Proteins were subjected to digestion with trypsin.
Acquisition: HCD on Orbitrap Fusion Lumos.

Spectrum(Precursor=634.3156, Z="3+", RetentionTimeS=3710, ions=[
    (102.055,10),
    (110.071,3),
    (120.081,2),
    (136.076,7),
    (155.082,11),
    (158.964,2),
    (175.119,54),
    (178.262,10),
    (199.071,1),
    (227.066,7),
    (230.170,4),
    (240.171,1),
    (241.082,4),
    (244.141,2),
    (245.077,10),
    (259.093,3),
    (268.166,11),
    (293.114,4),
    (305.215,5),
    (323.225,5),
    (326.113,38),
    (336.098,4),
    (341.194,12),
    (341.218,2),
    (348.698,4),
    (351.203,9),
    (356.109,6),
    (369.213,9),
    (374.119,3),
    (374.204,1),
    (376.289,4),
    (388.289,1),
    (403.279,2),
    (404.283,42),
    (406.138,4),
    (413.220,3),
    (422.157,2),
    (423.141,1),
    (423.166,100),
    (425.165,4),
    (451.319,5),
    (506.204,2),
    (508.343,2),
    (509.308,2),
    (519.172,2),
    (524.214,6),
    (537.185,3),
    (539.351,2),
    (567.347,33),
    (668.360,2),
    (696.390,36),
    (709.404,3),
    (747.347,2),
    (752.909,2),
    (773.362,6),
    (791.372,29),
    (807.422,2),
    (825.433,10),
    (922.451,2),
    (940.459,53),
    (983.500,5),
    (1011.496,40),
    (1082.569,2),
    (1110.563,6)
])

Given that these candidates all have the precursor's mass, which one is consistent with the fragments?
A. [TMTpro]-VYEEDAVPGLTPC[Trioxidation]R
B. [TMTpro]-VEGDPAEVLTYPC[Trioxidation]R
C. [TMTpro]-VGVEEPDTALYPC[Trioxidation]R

Answer: A, [TMTpro]-VYEEDAVPGLTPC[Trioxidation]R.

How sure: 0.90
Fragment matches:
- y_1, 175.119
- y_2, 326.113
- y_3, 423.166
- y_4, 524.214
- y_7, 791.372
- b_1, 404.283
- b_2, 567.347
- b_3, 696.390
- b_4, 825.433
- b_5, 940.459
- b_6, 1011.496
- b_7, 1110.563
- y_3-17, 406.138
- y_4-18, 506.204
- y_7-18, 773.362
- b_4-18, 807.422
- b_5-18, 922.451
- a_1, 376.289
- a_2, 539.351
- a_6, 983.500
- a_7, 1082.569
- int. PG, 155.082
- int. ED-18, 227.066
- int. EE-18, 241.082
- int. ED, 245.077
- int. EE, 259.093
- int. AVP, 268.166
- int. YE, 293.114
- int. EED-18, 356.109
- int. PGLT, 369.213
- int. EED, 374.119
- int. YEE, 422.157
- int. YEED, 537.185
- immonium E, 102.055
- immonium Y, 136.076
- whole tag, 305.215